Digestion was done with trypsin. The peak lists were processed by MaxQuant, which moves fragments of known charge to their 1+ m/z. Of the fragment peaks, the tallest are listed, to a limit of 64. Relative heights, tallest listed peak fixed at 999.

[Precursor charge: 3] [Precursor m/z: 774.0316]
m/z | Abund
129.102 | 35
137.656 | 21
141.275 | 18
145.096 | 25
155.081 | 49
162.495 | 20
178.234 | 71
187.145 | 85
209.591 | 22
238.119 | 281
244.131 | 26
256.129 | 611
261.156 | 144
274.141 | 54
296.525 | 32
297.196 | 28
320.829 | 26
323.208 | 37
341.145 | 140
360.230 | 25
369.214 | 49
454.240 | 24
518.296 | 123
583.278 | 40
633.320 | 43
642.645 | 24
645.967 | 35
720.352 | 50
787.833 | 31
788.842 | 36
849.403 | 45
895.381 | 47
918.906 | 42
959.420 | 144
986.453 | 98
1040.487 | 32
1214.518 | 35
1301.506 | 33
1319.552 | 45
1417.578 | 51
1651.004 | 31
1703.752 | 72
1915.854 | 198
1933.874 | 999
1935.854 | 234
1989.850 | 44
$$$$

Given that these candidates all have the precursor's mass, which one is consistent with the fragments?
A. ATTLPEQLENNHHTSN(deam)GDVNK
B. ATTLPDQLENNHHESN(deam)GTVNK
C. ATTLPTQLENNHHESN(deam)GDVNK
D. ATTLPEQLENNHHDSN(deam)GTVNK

Answer: B
b and y ions matched to peaks: 5 for A, 10 for B, 5 for C and 8 for D.

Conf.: 99%
Peak annotations: {"261.16": "y2", "360.23": "y3", "518.30": "y5", "633.32": "y6", "720.35": "y7", "849.40": "y8", "986.45": "y9", "918.91": "y16++", "1933.87": "y17", "274.14": "b3", "129.10": "y1-H2O", "244.13": "y2-NH3", "788.84": "y14-NH3++", "1703.75": "y15-H2O", "1915.85": "y17-H2O", "155.08": "b2-H2O", "256.13": "b3-H2O", "369.21": "b4-H2O", "145.10": "a2", "341.15": "int PDQ"}